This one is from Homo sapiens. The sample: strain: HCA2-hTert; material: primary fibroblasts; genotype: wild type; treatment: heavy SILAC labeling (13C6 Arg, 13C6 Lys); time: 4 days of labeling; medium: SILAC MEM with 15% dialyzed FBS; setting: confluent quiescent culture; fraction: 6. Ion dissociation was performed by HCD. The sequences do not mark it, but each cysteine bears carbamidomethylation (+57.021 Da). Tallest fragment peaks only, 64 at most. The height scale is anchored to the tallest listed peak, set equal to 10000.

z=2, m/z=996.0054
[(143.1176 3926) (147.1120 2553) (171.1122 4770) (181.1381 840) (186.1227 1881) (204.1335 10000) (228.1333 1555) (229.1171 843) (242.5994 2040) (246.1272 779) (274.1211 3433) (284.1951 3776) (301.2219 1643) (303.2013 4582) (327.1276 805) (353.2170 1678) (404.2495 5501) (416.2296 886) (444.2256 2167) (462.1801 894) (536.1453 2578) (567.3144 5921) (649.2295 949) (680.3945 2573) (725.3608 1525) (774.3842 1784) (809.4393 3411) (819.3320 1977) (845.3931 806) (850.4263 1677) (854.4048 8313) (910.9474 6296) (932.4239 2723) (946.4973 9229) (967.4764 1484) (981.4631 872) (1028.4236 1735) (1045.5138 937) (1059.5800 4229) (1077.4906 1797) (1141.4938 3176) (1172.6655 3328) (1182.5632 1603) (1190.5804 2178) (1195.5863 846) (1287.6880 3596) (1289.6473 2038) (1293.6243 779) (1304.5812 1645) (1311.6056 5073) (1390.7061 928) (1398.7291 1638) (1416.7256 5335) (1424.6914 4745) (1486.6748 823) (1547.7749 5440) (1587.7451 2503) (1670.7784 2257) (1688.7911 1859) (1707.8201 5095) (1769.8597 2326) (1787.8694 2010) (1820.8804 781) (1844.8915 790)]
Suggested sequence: GIICMEDLIHEIYTVGK (confident, 99%)
Modifications: only the fixed ones | Molecular formula: C88H143N21O27S2 | Calculated mass: 1989.9904 Da | Protein match: Large ribosomal subunit protein uL30 (RPL7, P18124) | Species: Homo sapiens | Measured neutral mass: 1989.996 Da | Stretches of unproven order: none
Peaks accounted for: {"204.1335": "y2", "946.4973": "y8", "854.4048": "y14^2", "910.9474": "y15^2", "567.3144": "y5", "404.2495": "y4", "1547.7749": "y13", "1416.7256": "y12", "1707.8201": "y14", "1311.6056": "b11", "171.1122": "b2", "1424.6914": "b12", "303.2013": "y3", "1059.5800": "y9", "143.1176": "a2", "284.1951": "b3", "1287.6880": "y11", "274.1211": "int(IC)", "809.4393": "y7", "1172.6655": "y10", "932.4239": "b8", "536.1453": "int(CMED)", "680.3945": "y6", "147.1120": "y1", "1587.7451": "b13", "1769.8597": "b15-H2O", "1670.7784": "b14-H2O", "444.2256": "b4", "1787.8694": "b15", "819.3320": "b7", "186.1227": "y2-H2O", "1688.7911": "b14", "774.3842": "y13^2", "1398.7291": "y12-H2O", "1182.5632": "b10", "967.4764": "y16^2", "1045.5138": "b9", "416.2296": "a4", "229.1171": "int(DL)", "845.3931": "y14-H2O^2", "1844.8915": "b16", "1820.8804": "y15", "246.1272": "int(IC-CO)"}